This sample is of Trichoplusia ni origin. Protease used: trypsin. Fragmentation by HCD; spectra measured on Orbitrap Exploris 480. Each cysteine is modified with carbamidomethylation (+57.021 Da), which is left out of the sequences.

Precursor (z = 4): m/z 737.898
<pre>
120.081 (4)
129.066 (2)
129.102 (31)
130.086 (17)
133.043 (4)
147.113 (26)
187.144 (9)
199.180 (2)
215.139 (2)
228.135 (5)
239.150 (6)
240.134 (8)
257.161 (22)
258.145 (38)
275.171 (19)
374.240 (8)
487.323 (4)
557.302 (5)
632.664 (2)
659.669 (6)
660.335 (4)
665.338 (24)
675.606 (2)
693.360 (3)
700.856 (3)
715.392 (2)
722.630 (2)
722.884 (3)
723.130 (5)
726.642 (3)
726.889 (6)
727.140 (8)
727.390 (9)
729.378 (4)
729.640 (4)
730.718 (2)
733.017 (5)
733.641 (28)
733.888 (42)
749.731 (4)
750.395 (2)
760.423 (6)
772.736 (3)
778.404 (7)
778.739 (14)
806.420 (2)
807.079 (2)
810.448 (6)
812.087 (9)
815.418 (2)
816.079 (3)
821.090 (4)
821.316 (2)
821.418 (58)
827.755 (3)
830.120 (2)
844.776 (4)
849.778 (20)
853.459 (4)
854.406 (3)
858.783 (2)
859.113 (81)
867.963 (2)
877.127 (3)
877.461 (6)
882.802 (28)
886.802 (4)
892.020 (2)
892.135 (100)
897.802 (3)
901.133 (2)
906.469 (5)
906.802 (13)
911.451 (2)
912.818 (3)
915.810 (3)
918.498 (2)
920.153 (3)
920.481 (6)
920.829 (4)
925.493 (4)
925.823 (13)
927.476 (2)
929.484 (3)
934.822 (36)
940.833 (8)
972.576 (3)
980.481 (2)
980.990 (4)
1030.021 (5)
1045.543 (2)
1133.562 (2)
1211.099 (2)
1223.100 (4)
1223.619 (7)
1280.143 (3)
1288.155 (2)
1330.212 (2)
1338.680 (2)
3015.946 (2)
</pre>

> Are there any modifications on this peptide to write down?
No, none.

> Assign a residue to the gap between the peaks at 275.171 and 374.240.
A difference of 99.069 is observed; it matches valine (V), residue mass 99.068.

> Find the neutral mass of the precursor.
2947.563 Da [(m/z − 1.00728) × 4].

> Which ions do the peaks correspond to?
147.11: y1, 275.17: y2, 374.24: y3, 487.32: y4, 760.42: y7, 972.58: y9, 810.45: y14^2+, 867.96: y15^2+, 215.14: b2, 557.30: b10^2+, 665.34: b12^2+, 700.86: b13^2+, 854.41: b15^2+, 659.67: b17^3+, 778.40: b21^3+, 821.42: b22^3+, 1288.16: b23^2+, 859.11: b23^3+, 892.14: b24^3+, 934.82: b25^3+, 129.10: y1-H2O, 130.09: y1-NH3, 257.16: y2-H2O, 258.15: y2-NH3, 980.48: b17-NH3^2+, 1030.02: b18-NH3^2+, 1223.10: b22-NH3^2+, 187.14: a2, 733.64: precursor-NH3^4+, 228.14: internal VQ, 120.08: Imm-F, 133.04: Imm-C(cam), 733.89: precursor-NH3^4+ iso1, 778.74: b21^3+ iso1, 980.99: b17-NH3^2+ iso1

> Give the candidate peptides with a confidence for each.
TLCARAVANRTDACFIRVIGSELVQK (firm, 99%)

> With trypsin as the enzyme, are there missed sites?
It contains 3, located after R5, R10 and R17.

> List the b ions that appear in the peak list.
b2, b10, b12, b13, b15, b17, b21, b22, b23, b24 and b25.

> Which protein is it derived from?
26S proteasome regulatory subunit 7 (LOC113499378, A0A7E5W5Z7), residues 224 to 249.